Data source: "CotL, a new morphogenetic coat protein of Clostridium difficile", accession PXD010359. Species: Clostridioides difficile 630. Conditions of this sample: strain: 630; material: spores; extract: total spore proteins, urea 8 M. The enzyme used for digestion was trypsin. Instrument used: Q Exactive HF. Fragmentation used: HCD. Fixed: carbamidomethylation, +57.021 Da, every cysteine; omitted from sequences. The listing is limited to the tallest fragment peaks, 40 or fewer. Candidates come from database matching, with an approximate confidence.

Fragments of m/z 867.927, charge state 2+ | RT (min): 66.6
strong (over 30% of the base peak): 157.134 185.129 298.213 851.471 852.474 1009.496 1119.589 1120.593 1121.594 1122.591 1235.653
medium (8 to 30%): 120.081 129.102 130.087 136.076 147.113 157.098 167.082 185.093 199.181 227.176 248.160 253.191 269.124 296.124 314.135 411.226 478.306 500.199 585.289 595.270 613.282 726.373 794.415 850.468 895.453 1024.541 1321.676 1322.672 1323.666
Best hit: PSEGELINTSNDFAIK
Estimated confidence: leaning
Competing matches: PSEGELINTSNDFALK, doubtful
These differ only by I and L, which have the same mass.
Explained peaks under the best match: y10 = 1122.591, y9 = 1009.496, y11 = 1235.653, y1 = 147.113, b5 = 500.199, b6 = 613.282, y8 = 895.453, b3-H2O = 296.124, a6 = 585.289, y1-H2O = 129.102, b6-H2O = 595.270, b2 = 185.093, y4 = 478.306, b3 = 314.135, Imm-F = 120.081, a2 = 157.098, y7 = 794.415, y1-NH3 = 130.087, b2-H2O = 167.082, b7 = 726.373